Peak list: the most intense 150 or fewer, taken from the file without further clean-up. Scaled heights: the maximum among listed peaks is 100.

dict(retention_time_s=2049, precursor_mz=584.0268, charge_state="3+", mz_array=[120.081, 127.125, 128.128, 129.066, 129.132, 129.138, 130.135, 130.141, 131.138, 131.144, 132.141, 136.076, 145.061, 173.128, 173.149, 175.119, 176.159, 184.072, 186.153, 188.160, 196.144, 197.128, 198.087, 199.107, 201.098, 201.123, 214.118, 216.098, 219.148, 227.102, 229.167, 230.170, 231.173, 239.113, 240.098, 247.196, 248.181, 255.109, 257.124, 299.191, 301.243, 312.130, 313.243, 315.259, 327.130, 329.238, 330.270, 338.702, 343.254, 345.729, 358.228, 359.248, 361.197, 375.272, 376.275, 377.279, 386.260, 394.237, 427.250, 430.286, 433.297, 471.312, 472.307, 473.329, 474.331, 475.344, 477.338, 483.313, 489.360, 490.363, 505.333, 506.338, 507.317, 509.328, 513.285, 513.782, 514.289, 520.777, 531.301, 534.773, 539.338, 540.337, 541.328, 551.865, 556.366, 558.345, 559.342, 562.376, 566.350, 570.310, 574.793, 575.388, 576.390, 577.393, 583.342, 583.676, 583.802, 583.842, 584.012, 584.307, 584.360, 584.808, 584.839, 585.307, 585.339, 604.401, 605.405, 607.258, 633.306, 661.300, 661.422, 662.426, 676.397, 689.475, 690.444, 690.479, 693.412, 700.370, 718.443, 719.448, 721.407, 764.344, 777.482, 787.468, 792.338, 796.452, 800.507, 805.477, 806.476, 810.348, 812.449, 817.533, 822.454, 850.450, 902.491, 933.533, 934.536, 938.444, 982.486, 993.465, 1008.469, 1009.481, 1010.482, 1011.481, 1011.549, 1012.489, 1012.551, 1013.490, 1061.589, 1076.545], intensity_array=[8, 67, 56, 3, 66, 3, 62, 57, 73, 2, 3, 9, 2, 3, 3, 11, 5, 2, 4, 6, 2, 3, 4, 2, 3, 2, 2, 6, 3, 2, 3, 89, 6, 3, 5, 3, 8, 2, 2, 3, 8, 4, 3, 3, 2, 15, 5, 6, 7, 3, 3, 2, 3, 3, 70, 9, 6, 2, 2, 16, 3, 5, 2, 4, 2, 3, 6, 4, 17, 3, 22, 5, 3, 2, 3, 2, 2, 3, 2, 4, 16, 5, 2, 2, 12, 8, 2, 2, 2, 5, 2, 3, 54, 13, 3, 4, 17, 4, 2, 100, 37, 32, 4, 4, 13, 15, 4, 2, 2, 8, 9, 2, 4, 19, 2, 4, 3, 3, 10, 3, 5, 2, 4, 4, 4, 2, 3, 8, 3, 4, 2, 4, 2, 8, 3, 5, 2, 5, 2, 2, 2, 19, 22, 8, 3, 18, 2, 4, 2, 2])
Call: K[TMT6plex]FVGGSQQISIK[TMT6plex]
Assignment confidence: 98%
Elemental formula: C74[13C]8H138N18[15N]2O21
Calculated mass: 1749.0554 Da
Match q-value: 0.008
Protein match: Amine oxidase (A0A977R1B8)
Residues: 235-246
Observed mass: 1749.059 Da
Residues whose order the peaks leave open: K1-F2
Peak labels: 376.275 [y1], 489.360 [y2], 576.390 [y3], 689.475 [y4], 817.533 [y5], 505.333 [b2], 604.401 [b3], 661.422 [b4], 718.443 [b5], 805.477 [b6], 933.533 [b7], 1061.589 [b8], 531.301 [b8++], 359.248 [y1-NH3], 800.507 [y5-NH3], 787.468 [b6-H2O], 394.237 [b6-H2O++], 330.270 [a1], 477.338 [a2], 690.444 [a5], 777.482 [a6], 214.118 [int(VGG)], 120.081 [imm(F)], 230.170 [intact tag], 127.125 [tag reporter], 128.128 [tag reporter], 129.132 [tag reporter], 129.138 [tag reporter], 130.135 [tag reporter], 130.141 [tag reporter], 131.138 [tag reporter], 131.144 [tag reporter], 132.141 [tag reporter M+1], 231.173 [intact tag M+1], 377.279 [y1 M+1], 490.363 [y2 M+1], 506.338 [b2 M+1], 577.393 [y3 M+1], 605.405 [b3 M+1], 662.426 [b4 M+1], 690.479 [y4 M+1], 719.448 [b5 M+1], 806.476 [b6 M+1], 934.536 [b7 M+1]

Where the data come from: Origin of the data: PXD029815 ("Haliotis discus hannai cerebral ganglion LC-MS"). The specimen is from Haliotis discus hannai. Enzyme used for proteolysis: trypsin. Mass spectrometer: LTQ FT. Fragmentation method: HCD.